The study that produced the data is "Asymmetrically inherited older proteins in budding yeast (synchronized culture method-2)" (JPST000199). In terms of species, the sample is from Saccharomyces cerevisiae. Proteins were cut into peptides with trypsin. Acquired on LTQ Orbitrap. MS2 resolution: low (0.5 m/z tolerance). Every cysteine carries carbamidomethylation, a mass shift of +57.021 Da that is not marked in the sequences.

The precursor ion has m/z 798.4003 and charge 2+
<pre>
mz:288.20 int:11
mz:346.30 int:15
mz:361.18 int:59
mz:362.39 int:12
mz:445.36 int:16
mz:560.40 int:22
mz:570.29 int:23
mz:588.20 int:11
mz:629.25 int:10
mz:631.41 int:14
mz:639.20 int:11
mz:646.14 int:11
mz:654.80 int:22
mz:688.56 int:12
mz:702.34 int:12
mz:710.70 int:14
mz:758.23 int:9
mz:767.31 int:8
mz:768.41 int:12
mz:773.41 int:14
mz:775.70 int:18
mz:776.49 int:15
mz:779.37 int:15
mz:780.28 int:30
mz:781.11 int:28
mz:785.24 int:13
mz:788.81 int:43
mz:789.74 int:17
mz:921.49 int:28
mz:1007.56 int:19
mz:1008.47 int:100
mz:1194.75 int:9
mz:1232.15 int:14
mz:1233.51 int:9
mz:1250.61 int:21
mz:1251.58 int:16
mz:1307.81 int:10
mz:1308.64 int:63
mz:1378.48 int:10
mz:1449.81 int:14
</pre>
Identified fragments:
y8 921.49
y9 1008.47
y11 1251.58
y12 1308.64
y12++ 654.80
b2 288.20
b5 588.20
y11-H2O 1233.51
b5-H2O 570.29
Candidate: TWGGWSLNQDVQAK[Label:13C(6)]
Confidence: 90%
Elemental formula: C65[13C]6H104N20O22; Calculated monoisotopic mass: 1594.7835 Da; Precursor mass error: +1.6 ppm; Explained intensity: 35%; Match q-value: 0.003; Taxon: Saccharomyces cerevisiae; Observed mass: 1594.786 Da; Stretches of unproven order: T1-W2, G4-W5, L7-K14